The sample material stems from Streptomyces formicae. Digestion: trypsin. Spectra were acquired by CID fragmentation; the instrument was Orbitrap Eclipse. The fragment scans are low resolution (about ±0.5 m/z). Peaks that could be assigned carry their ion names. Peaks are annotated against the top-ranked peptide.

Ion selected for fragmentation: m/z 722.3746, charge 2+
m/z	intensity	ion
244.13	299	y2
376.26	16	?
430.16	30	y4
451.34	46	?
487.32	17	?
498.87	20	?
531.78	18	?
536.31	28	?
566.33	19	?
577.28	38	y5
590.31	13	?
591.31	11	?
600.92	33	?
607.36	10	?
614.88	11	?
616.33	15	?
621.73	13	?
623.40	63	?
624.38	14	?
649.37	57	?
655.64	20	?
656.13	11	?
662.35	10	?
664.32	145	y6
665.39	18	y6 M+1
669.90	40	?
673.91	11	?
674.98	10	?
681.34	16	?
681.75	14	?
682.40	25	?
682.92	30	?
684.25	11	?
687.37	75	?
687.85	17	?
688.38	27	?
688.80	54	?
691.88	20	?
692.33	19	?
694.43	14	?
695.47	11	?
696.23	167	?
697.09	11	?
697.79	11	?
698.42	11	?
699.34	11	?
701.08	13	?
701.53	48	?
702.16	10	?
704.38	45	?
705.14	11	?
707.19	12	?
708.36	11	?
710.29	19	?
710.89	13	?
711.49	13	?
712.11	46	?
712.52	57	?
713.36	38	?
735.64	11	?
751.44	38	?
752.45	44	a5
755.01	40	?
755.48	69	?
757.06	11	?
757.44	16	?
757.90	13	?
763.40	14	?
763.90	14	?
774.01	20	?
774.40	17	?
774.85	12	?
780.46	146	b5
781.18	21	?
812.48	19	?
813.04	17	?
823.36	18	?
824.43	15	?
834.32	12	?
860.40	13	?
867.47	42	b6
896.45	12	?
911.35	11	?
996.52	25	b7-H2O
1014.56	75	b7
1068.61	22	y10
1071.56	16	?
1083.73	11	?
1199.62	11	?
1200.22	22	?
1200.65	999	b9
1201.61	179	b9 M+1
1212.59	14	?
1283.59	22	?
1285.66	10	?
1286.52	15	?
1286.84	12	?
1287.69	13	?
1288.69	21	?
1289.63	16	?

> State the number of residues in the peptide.
Residue count: 11.

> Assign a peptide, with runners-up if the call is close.
[TMTpro]-AAYAVSFGEPQ
Match probability: 0.99

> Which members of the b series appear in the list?
b5, b6, b7 and b9.

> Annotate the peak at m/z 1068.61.
The annotation at m/z 1068.61 is y10, which stands for the last 10 residues (AYAVSFGEPQ), charge 1+.